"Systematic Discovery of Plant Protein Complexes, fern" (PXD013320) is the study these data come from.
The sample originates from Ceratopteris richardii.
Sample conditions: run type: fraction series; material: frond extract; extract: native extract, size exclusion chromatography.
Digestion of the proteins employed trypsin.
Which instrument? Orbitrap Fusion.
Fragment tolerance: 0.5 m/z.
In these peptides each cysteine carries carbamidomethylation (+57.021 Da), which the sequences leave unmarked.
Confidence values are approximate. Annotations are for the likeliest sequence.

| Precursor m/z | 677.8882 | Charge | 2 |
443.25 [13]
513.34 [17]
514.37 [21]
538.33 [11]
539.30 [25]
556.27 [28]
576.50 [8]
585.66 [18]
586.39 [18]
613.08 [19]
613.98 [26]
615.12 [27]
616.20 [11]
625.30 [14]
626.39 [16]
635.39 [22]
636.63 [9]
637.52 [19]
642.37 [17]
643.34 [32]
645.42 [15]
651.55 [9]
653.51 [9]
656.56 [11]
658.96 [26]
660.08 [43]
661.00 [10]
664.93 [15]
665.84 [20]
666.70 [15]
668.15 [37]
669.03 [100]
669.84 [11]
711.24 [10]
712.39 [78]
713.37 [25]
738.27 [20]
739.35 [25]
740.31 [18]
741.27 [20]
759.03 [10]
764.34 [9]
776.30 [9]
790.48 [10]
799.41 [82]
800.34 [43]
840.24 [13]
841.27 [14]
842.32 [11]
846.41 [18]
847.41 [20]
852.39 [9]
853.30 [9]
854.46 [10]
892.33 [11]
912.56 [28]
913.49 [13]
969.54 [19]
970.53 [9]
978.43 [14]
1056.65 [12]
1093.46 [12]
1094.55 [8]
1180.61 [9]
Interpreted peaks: b5 (443.25); b6-H2O (538.33); b6-NH3 (539.30); b6 (556.27); b7-H2O (625.30); y12(2+) (642.37); b7 (643.34); precursor-H2O(2+) (669.03); y6 (712.39); y6 iso1 (713.37); y7 (799.41); y7 iso1 (800.34); y8 (912.56); y8 iso1 (913.49); y9 (969.54); y9 iso1 (970.53); y10 (1056.65); b12 (1180.61)
Best match: ALNSGLSPVELVR
Confidence: 99%
PTMs: none
Molecular formula: C59H103N17O19
Error: +0.2 ppm
Cleavages seen: 7 of 12
Protein's organism: Ceratopteris richardii
Order not fixed by the main ion series: L2-N3, P8-V12